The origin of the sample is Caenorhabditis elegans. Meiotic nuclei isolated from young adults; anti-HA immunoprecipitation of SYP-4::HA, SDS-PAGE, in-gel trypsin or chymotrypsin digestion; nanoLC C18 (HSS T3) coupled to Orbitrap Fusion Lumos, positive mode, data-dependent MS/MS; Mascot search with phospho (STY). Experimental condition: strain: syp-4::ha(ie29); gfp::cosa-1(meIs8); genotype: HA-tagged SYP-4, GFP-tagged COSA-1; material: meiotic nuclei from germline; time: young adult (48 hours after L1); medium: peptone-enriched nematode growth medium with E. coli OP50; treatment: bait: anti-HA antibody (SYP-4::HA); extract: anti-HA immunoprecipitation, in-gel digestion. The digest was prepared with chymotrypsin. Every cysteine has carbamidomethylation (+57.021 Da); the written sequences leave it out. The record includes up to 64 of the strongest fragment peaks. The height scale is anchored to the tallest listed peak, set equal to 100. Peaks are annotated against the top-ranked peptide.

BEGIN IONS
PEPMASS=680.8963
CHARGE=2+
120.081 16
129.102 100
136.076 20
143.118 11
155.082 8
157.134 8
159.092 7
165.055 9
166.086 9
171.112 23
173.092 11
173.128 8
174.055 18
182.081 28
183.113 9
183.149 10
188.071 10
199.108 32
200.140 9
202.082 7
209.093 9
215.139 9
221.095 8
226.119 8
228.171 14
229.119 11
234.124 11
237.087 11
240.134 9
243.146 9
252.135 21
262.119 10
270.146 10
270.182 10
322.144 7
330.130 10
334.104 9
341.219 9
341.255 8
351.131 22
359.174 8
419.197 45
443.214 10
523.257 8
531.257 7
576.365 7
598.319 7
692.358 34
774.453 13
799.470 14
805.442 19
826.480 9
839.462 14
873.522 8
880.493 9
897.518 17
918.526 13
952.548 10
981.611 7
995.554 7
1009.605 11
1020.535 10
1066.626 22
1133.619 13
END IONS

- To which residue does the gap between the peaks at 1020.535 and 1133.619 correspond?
  Observed 113.084, residue mass 113.084, matched to leucine or isoleucine (L/I).

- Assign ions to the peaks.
  182.081 [y1] | 1020.535 [y10] | 1133.619 [y11] | 228.171 [b2] | 341.255 [b3] | 799.470 [b8] | 1009.605 [b10] | 1066.626 [b11] | 981.611 [a10] | 136.076 [immonium Y]

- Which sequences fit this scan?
  1. VKIAKSDGPIGLY	0.99

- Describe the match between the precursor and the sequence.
  By calculation the m/z is 680.8954, which means an error of +1.4 ppm.